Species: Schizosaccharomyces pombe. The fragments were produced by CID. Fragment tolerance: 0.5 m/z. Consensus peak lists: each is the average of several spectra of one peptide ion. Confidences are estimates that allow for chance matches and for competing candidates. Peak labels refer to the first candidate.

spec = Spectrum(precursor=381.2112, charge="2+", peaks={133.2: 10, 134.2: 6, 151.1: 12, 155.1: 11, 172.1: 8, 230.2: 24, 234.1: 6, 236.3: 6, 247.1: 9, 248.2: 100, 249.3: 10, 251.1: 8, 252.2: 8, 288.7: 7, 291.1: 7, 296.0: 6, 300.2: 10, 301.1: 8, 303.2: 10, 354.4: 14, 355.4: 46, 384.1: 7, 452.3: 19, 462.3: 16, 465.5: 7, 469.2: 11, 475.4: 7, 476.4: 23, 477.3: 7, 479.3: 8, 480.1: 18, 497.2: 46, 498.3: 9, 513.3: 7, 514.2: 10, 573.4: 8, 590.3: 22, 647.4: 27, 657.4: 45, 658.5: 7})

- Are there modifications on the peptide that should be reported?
  No, none.

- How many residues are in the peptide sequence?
  Residue count: 7.

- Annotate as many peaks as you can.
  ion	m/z
y_2 +TK	248.2
y_4 +IT	462.3
y_5 +Q	590.3
y_6 +G	647.4
b_2 +NG	172.1
b_3 +Q	300.2
b_5 +IT	514.2
y_2-H2O	230.2
b_2-NH3	155.1

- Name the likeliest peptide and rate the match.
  {"NGQITTK": "probable, 90%"}

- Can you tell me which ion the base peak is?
  For m/z 248.2, the assignment is y_2: the last 2 residues (TK), charge 1+.